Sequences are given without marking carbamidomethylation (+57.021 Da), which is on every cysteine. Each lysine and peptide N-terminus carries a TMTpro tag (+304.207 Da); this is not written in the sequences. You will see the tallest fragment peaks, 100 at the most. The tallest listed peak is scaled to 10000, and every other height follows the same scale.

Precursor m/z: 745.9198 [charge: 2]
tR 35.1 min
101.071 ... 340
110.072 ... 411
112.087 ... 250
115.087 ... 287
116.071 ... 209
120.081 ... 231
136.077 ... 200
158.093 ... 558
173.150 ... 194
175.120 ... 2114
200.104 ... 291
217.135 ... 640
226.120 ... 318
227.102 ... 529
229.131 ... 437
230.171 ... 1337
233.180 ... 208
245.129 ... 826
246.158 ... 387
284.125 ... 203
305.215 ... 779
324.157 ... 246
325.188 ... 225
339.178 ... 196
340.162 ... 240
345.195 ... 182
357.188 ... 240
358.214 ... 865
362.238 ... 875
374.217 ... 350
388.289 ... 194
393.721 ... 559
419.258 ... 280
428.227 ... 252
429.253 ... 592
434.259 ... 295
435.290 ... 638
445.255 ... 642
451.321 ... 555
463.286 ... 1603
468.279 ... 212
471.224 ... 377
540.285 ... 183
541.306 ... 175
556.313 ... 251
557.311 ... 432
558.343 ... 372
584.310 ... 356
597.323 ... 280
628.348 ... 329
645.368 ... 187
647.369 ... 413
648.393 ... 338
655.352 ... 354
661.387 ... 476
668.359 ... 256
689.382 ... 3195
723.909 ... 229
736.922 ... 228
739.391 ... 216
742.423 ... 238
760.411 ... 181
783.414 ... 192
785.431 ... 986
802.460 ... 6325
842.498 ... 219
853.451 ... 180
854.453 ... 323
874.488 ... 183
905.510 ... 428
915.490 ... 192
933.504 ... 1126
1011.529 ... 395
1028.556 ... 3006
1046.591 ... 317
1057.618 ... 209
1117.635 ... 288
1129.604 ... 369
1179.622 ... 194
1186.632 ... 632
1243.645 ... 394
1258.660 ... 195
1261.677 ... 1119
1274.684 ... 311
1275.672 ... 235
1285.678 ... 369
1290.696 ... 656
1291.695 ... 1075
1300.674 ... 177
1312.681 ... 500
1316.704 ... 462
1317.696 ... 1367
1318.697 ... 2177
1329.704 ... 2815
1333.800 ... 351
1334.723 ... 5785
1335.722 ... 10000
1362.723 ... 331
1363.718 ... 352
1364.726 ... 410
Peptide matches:
1. GTPEPFLAQAR (confidence 99%)
Elemental formula: C61[13C]7H108N16[15N]2O19 | Theoretical neutral mass: 1489.8214 Da | Precursor mass error: +2.5 ppm | Explained intensity: 42% | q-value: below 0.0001 | Protein: Rho GTPase-activating protein 39 (Arhgap39, P59281) | Neutral mass: 1489.825 Da
Fragment annotation: 175.120 y1, 246.158 y2, 374.217 y3, 445.255 y4, 558.343 y5, 802.460 y7, 1028.556 y9, 1129.604 y10, 362.238 b1, 463.286 b2, 689.382 b4, 933.504 b6, 1046.591 b7, 1117.635 b8, 158.093 y1-NH3, 229.131 y2-NH3, 357.188 y3-NH3, 428.227 y4-NH3, 785.431 y7-NH3, 1011.529 y9-NH3, 915.490 b6-H2O, 435.290 a2, 661.387 a4, 905.510 a6, 736.922 parent-H2O 2+, 324.157 PEP internal, 358.214 PFL internal, 429.253 PFLA internal, 471.224 PEPF internal, 557.311 PFLAQ internal, 584.310 PEPFL internal, 628.348 PFLAQA internal, 655.352 PEPFLA internal, 101.071 immonium Q, 112.087 immonium R-NH3, 120.081 immonium F, 305.215 intact tag

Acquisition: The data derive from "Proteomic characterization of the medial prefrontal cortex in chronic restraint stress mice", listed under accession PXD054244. The sample was sourced from Mus musculus. Conditions of this sample: material: medial prefrontal cortex. The proteins underwent trypsin digestion. The mass spectrometer used for acquisition was Orbitrap Fusion Lumos.